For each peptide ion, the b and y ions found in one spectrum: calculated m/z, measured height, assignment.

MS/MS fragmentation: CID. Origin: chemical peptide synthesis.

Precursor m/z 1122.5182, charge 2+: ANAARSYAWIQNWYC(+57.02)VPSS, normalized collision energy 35
	{328.162, 2} = b4
	{389.203, 66} = y4
	{484.263, 60} = b5
	{496.241, 21} = b9++
	{549.234, 98} = y5
	{571.295, 33} = b6
	{712.297, 121} = y6
	{734.358, 171} = b7
	{766.873, 35} = b13++
	{805.395, 378} = b8
	{848.405, 130} = b14++
	{898.376, 117} = y7
	{928.420, 264} = b15++
	{958.941, 31} = y15++
	{991.474, 632} = b9
	{994.460, 41} = y16++
	{1012.419, 135} = y8
	{1026.481, 7} = b17++
	{1029.978, 50} = y17++
	{1069.997, 118} = b18++
	{1087.000, 57} = y18++
	{1104.558, 999} = b10
	{1140.478, 103} = y9
	{1232.617, 400} = b11
	{1253.562, 169} = y10
	{1346.660, 216} = b12
	{1439.641, 158} = y11
	{1510.678, 77} = y12
	{1532.739, 427} = b13
	{1695.803, 284} = b14
	{1760.774, 21} = y14
	{1855.833, 101} = b15
	{1916.875, 8} = y15
	{1954.902, 754} = b16
	{1987.912, 1} = y16

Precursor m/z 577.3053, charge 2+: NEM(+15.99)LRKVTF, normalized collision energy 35
	{166.086, 41} = y1
	{244.093, 161} = b2
	{267.134, 535} = y2
	{330.660, 12} = b5++
	{366.202, 37} = y3
	{382.245, 37} = y6++
	{391.128, 136} = b3
	{394.708, 112} = b6++
	{444.242, 999} = b7++
	{455.763, 579} = y7++
	{494.297, 154} = y4
	{494.766, 699} = b8++
	{504.212, 647} = b4
	{520.284, 234} = y8++
	{650.398, 177} = y5
	{660.313, 154} = b5
	{763.482, 184} = y6
	{788.408, 306} = b6
	{887.477, 624} = b7
	{910.518, 149} = y7
	{988.524, 14} = b8
	{1039.560, 4} = y8

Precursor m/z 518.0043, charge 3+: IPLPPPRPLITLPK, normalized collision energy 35
	{147.113, 1} = y1
	{179.128, 1} = y3++
	{211.144, 107} = b2
	{244.166, 13} = y2
	{286.194, 2} = y5++
	{324.228, 53} = b3
	{357.250, 2} = y3
	{386.247, 10} = b7++
	{391.263, 3} = y7++
	{421.281, 8} = b4
	{458.297, 9} = y4
	{469.313, 6} = y8++
	{491.316, 16} = b9++
	{517.840, 1} = y9++
	{547.858, 2} = b10++
	{566.366, 103} = y10++
	{571.381, 5} = y5
	{598.382, 7} = b11++
	{614.892, 999} = y11++
	{615.386, 999} = b6
	{654.924, 29} = b12++
	{671.434, 339} = y12++
	{684.465, 8} = y6
	{703.450, 7} = b13++
	{719.961, 240} = y13++
	{771.488, 1} = b7
	{781.518, 5} = y7
	{868.540, 1} = b8
	{937.619, 1} = y8
	{981.624, 1} = b9
	{1034.672, 1} = y9
	{1094.708, 1} = b10
	{1131.725, 1} = y10
	{1195.756, 1} = b11

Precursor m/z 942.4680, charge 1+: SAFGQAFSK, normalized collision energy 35
	{306.145, 47} = b3
	{363.166, 43} = b4
	{381.213, 236} = y3
	{452.250, 496} = y4
	{491.225, 117} = b5
	{562.262, 324} = b6
	{580.309, 115} = y5
	{637.330, 578} = y6
	{709.330, 268} = b7
	{784.399, 999} = y7
	{796.362, 179} = b8
	{855.436, 48} = y8

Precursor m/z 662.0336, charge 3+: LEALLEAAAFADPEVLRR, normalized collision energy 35
	{243.134, 99} = b2
	{272.190, 2} = y4++
	{314.171, 103} = b3
	{331.220, 1} = y2
	{336.711, 1} = y5++
	{385.238, 140} = y6++
	{427.255, 73} = b4
	{442.751, 13} = y7++
	{444.304, 2} = y3
	{478.270, 28} = y8++
	{540.339, 60} = b5
	{543.373, 7} = y4
	{551.804, 67} = y9++
	{587.322, 120} = y10++
	{622.841, 131} = y11++
	{669.382, 5} = b6
	{672.415, 7} = y5
	{722.881, 450} = y13++
	{740.419, 30} = b7
	{769.468, 88} = y6
	{779.423, 523} = y14++
	{811.456, 25} = b8
	{835.965, 198} = y15++
	{871.483, 999} = y16++
	{882.493, 15} = b9
	{884.495, 4} = y7
	{936.005, 60} = y17++
	{955.532, 1} = y8
	{1029.562, 9} = b10
	{1100.599, 3} = b11
	{1102.600, 3} = y9
	{1215.626, 6} = b12
	{1244.675, 1} = y11

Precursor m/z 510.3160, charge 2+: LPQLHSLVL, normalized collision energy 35
	{211.144, 11} = b2
	{231.170, 117} = y2
	{295.176, 2} = b5++
	{338.692, 40} = b6++
	{339.203, 20} = b3
	{341.218, 1} = y6++
	{344.254, 7} = y3
	{395.235, 135} = b7++
	{405.248, 18} = y7++
	{431.286, 608} = y4
	{444.769, 999} = b8++
	{452.287, 24} = b4
	{453.774, 275} = y8++
	{568.345, 31} = y5
	{589.346, 80} = b5
	{676.378, 57} = b6
	{681.429, 15} = y6
	{789.462, 239} = b7
	{809.488, 34} = y7
	{888.530, 198} = b8
	{906.541, 23} = y8

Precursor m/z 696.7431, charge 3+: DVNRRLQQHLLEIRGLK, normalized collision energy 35
	{215.103, 10} = b2
	{237.163, 4} = y4++
	{243.127, 15} = b4++
	{260.197, 23} = y2
	{317.218, 29} = y3
	{321.178, 27} = b5++
	{329.146, 24} = b3
	{358.227, 13} = y6++
	{377.720, 24} = b6++
	{441.749, 40} = b7++
	{471.311, 26} = y8++
	{473.319, 28} = y4
	{485.247, 40} = b4
	{505.778, 58} = b8++
	{574.308, 112} = b9++
	{586.404, 379} = y5
	{603.870, 33} = y10++
	{630.850, 138} = b10++
	{641.348, 87} = b5
	{687.392, 366} = b11++
	{715.446, 90} = y6
	{724.441, 30} = y12++
	{751.913, 999} = b12++
	{754.432, 53} = b6
	{802.491, 106} = y13++
	{808.455, 104} = b13++
	{828.530, 196} = y7
	{880.542, 67} = y14++
	{882.490, 39} = b7
	{886.506, 67} = b14++
	{915.016, 62} = b15++
	{937.563, 117} = y15++
	{941.614, 117} = y8
	{971.558, 130} = b16++
	{1010.549, 19} = b8
	{1078.673, 56} = y9
	{1147.608, 3} = b9
	{1206.732, 22} = y10
	{1334.790, 7} = y11
	{1373.776, 3} = b11
	{1447.874, 5} = y12
	{1502.819, 1} = b12

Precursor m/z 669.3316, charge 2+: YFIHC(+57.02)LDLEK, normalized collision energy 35
	{309.179, 1} = y5++
	{311.139, 350} = b2
	{361.160, 2} = b5++
	{389.194, 301} = y6++
	{389.239, 301} = y3
	{417.702, 1} = b6++
	{424.223, 33} = b3
	{457.724, 5} = y7++
	{475.215, 10} = b7++
	{504.266, 110} = y4
	{514.266, 10} = y8++
	{531.758, 8} = b8++
	{561.282, 167} = b4
	{587.800, 144} = y9++
	{617.350, 145} = y5
	{721.313, 77} = b5
	{777.381, 729} = y6
	{834.397, 83} = b6
	{914.440, 999} = y7
	{949.424, 403} = b7
	{1027.524, 409} = y8
	{1062.508, 127} = b8
	{1174.593, 25} = y9
	{1191.550, 235} = b9

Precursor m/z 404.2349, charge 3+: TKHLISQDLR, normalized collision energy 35
	{175.119, 35} = y1
	{184.108, 4} = b3++
	{202.119, 4} = y3++
	{230.150, 54} = b2
	{240.650, 23} = b4++
	{266.148, 24} = y4++
	{288.203, 999} = y2
	{297.192, 313} = b5++
	{309.664, 126} = y5++
	{340.708, 66} = b6++
	{366.206, 66} = y6++
	{367.209, 54} = b3
	{403.230, 1} = y3
	{422.748, 19} = y7++
	{462.251, 733} = b8++
	{480.293, 275} = b4
	{491.277, 141} = y8++
	{518.793, 12} = b9++
	{531.289, 160} = y4
	{555.325, 40} = y9++
	{593.377, 109} = b5
	{618.321, 615} = y5
	{680.409, 16} = b6
	{731.405, 40} = y6
	{808.468, 1} = b7
	{844.489, 6} = y7
	{923.495, 1} = b8
	{981.548, 1} = y8
	{1036.579, 1} = b9

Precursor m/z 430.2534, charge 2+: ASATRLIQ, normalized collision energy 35
	{147.076, 551} = y1
	{159.076, 50} = b2
	{230.114, 11} = b3
	{244.135, 2} = b5++
	{260.160, 157} = y2
	{265.176, 1} = y4++
	{300.677, 19} = b6++
	{331.161, 28} = b4
	{351.219, 185} = y6++
	{357.219, 65} = b7++
	{373.245, 63} = y3
	{394.735, 69} = y7++
	{487.262, 50} = b5
	{529.346, 64} = y4
	{600.346, 188} = b6
	{630.393, 137} = y5
	{701.430, 227} = y6
	{713.430, 999} = b7
	{788.462, 19} = y7

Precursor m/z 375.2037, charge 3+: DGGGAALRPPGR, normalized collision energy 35
	{165.100, 2} = y3++
	{173.056, 117} = b2
	{175.119, 90} = y1
	{213.627, 30} = y4++
	{230.077, 60} = b3
	{232.140, 4} = y2
	{287.099, 48} = b4
	{291.677, 104} = y5++
	{329.193, 28} = y3
	{348.219, 560} = y6++
	{349.683, 97} = b8++
	{358.136, 120} = b5
	{383.738, 999} = y7++
	{398.209, 9} = b9++
	{419.256, 305} = y8++
	{426.246, 194} = y4
	{429.173, 33} = b6
	{446.735, 6} = b10++
	{447.767, 298} = y9++
	{475.246, 24} = b11++
	{476.278, 631} = y10++
	{504.789, 136} = y11++
	{542.257, 11} = b7
	{582.347, 6} = y5
	{695.431, 1} = y6
	{698.358, 1} = b8
	{766.468, 1} = y7
	{795.411, 2} = b9

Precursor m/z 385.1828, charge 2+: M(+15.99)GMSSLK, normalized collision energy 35
	{147.113, 221} = y1
	{205.064, 278} = b2
	{260.197, 157} = y2
	{283.154, 67} = y5++
	{311.665, 23} = y6++
	{336.105, 421} = b3
	{347.229, 249} = y3
	{423.137, 63} = b4
	{434.261, 999} = y4
	{510.169, 43} = b5
	{565.301, 470} = y5
	{622.323, 585} = y6
	{623.253, 381} = b6